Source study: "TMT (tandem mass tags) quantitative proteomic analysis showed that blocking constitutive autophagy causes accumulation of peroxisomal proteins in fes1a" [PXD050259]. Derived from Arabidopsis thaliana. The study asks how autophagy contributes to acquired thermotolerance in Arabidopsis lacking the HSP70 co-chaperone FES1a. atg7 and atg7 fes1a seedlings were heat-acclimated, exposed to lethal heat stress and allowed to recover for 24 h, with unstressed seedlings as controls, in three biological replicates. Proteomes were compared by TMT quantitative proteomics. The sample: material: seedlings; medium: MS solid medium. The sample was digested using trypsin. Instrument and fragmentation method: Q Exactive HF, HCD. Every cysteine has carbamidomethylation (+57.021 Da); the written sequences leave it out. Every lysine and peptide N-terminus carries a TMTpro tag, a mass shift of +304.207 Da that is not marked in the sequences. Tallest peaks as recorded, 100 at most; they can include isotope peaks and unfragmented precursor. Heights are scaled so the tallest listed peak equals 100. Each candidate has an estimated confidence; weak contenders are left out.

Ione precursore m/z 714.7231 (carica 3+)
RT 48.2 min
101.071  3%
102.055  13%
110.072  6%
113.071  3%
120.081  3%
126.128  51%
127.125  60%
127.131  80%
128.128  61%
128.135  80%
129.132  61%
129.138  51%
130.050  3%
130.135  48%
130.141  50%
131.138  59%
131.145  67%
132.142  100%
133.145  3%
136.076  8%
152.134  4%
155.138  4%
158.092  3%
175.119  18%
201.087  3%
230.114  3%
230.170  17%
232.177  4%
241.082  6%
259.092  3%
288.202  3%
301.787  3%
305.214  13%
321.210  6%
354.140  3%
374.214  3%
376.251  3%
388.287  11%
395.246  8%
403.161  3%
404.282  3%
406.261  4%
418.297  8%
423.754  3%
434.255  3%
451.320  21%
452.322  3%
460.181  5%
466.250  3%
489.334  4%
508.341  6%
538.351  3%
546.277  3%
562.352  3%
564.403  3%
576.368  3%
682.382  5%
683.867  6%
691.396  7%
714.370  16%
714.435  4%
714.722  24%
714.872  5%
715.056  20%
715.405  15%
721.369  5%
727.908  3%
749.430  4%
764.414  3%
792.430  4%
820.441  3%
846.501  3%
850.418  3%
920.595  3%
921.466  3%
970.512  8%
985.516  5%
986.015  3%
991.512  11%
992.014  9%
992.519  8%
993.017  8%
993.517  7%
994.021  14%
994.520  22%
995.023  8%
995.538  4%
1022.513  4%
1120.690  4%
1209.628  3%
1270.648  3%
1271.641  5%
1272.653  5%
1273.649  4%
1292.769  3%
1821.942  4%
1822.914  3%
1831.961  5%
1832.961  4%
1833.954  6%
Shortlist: {"TEGEEATAEAEKLR": "highly likely"}
Modifications: only the fixed ones; Calculated mass: 2141.1461 Da; Mass error: +0.6 ppm; Intensity explained: 65%; Observed mass: 2141.147 Da; Residues whose order the peaks leave open: E2-E4, A8-E9, A10-K12
Fragment assignments: imm(E) 102.055, tag reporter 126.128, tag reporter 127.125, tag reporter 127.131, tag reporter 128.128, tag reporter 128.135, tag reporter 129.132, tag reporter 129.138, tag reporter 130.135, tag reporter 130.141, tag reporter 131.138, tag reporter 131.145, tag reporter 132.142, tag reporter 133.145, y(1)-NH3 158.092, y(1) 175.119, y(2) 288.202, intact tag 305.214, b(1) 406.261, b(4) 721.369, b(5) 850.418, y(5) 920.595, b(6) 921.466, b(7) 1022.513, y(7) 1120.690, y(9) 1292.769